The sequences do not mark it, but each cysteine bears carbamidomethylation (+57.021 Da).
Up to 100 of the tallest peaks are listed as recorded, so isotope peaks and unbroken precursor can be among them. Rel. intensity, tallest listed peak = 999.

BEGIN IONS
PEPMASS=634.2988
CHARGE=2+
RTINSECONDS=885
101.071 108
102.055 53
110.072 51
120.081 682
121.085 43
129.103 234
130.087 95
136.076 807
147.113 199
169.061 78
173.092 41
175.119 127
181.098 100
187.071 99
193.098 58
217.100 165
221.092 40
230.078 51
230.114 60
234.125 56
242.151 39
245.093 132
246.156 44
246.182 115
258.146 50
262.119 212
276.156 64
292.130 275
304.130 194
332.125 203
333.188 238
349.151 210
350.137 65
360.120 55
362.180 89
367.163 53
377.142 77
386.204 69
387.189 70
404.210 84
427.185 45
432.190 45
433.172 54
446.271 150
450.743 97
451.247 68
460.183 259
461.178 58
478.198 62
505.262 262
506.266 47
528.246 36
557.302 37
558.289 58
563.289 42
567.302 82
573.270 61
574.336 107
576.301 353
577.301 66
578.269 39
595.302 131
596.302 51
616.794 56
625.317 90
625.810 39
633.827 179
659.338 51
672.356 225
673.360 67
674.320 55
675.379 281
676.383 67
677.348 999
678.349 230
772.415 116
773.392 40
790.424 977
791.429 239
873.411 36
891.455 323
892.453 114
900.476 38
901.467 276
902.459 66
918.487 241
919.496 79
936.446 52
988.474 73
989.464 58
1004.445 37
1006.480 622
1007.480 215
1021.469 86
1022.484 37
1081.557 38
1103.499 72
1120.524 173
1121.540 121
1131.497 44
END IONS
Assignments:
- 175.119: y1
- 246.156: y2
- 333.188: y3
- 446.271: y4
- 574.336: y5
- 675.379: y6
- 891.455: y8
- 1006.480: y9
- 1120.524: y10
- 262.119: b2
- 377.142: b3
- 478.198: b4
- 557.302: y5-17
- 387.189: y7-17^2+
- 988.474: y9-18
- 1103.499: y10-17
- 245.093: b2-17
- 360.120: b3-17
- 460.183: b4-18
- 234.125: a2
- 349.151: a3
- 101.071: Q immonium
- 120.081: F immonium
- 121.085: F immonium isotope
- 676.383: y6 isotope
- 892.453: y8 isotope
- 1007.480: y9 isotope
Top candidate: FNDTDTQISAR - 99%
Modifications: none; Calculated mass: 1266.5840 Da; Precursor error: -0.8 ppm; Bond coverage: 10 of 10; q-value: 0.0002; Protein match: Protein translocase subunit SecD (secD, Q9KTY7); Neutral mass: 1266.583 Da
Another precursor seems to contribute: EGYQLTATQEK (2+, m/z 634.31): y1 147.113, b2 187.071, y2 276.156, b3 350.137, y4 505.262, y5 576.301, y6 677.348, y8 918.487, y9 1081.557

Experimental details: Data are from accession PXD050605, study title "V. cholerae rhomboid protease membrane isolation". Source species: Vibrio cholerae O1 biovar El Tor str. N16961. Conditions of this sample: strain: N16961; material: membrane fraction; fraction: gel band 10. Peptides were produced with trypsin as the protease. The instrument in this experiment was Orbitrap Fusion Lumos.